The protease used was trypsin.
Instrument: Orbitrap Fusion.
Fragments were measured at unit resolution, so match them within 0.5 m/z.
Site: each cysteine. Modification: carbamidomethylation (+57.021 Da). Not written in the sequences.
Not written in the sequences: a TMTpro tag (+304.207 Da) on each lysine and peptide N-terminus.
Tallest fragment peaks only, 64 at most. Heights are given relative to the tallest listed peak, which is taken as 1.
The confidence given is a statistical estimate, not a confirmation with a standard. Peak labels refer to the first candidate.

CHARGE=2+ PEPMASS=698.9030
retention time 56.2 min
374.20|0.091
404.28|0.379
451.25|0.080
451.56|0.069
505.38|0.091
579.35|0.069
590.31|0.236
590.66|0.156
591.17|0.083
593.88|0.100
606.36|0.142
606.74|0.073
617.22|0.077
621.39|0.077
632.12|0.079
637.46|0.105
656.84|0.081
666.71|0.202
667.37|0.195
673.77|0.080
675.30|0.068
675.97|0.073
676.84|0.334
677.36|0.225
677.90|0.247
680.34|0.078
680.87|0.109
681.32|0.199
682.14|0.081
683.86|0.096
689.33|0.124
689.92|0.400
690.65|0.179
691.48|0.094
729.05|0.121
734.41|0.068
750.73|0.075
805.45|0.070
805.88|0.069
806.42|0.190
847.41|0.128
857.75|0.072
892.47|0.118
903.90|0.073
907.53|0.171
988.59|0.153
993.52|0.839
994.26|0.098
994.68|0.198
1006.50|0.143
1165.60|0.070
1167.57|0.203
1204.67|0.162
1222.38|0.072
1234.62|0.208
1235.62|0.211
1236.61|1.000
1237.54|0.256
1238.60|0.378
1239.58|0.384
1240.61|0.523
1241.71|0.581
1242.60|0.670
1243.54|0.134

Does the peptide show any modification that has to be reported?
No, there is none to report.

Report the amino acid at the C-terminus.
R, that is, arginine.

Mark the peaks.
374.20 y3-17, 404.28 b1, 505.38 b2, 675.30 b4-18, 689.92 parent-18^2+, 805.45 y7, 806.42 b5, 892.47 y8, 907.53 b6, 988.59 b7-18, 993.52 y9, 1006.50 b7, 1204.67 b9-18

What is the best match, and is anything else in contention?
* VTSTLTVSER (confidence 99%)

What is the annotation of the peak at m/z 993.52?
The peak at m/z 993.52 is the ion y9, which here means the last 9 residues (TSTLTVSER), charge 1+.

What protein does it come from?
Ig-like domain-containing protein (EGK_18625, G7MWV9), residues 325 to 334 (not unique: other genes encoding it, 6).